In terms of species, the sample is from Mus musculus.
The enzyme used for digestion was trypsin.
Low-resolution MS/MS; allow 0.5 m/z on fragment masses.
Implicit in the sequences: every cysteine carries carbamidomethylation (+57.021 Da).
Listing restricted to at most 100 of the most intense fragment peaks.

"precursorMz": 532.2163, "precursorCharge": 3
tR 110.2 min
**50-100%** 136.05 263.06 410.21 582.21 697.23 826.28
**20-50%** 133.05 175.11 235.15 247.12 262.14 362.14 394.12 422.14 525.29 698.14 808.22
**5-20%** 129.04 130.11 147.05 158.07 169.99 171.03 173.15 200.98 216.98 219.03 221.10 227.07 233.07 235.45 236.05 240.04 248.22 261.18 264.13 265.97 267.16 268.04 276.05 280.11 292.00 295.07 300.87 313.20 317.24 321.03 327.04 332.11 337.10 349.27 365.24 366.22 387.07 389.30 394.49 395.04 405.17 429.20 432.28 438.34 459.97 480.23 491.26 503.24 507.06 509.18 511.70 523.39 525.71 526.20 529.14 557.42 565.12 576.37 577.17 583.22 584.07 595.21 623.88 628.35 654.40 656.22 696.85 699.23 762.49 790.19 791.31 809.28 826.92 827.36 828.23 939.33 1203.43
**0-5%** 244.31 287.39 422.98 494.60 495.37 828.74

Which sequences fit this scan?
#1 VYMDFLEDCCSR: high, 99%

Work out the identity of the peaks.
- immonium Y, 136.05
- y1-NH3, 158.07
- y1, 175.11
- a2, 235.15
- y2, 262.14
- b2, 263.06
- b3, 394.12
- y3, 422.14
- y3 13C, 422.98
- b4-H2O, 491.26
- b4, 509.18
- y4-NH3, 565.12
- y4, 582.21
- y4 13C, 583.22
- b5, 656.22
- y5, 697.23
- y5 13C, 698.14
- y6-H2O, 808.22
- y6-H2O 13C, 809.28
- y6, 826.28
- y7, 939.33

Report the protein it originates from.
Afamin (Afm, O89020), residues 376 to 387.

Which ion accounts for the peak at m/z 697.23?
The peak at m/z 697.23 is the ion y5, which here means the last 5 residues (DCCSR), charge 1+.

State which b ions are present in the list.
b2, b3, b4 and b5.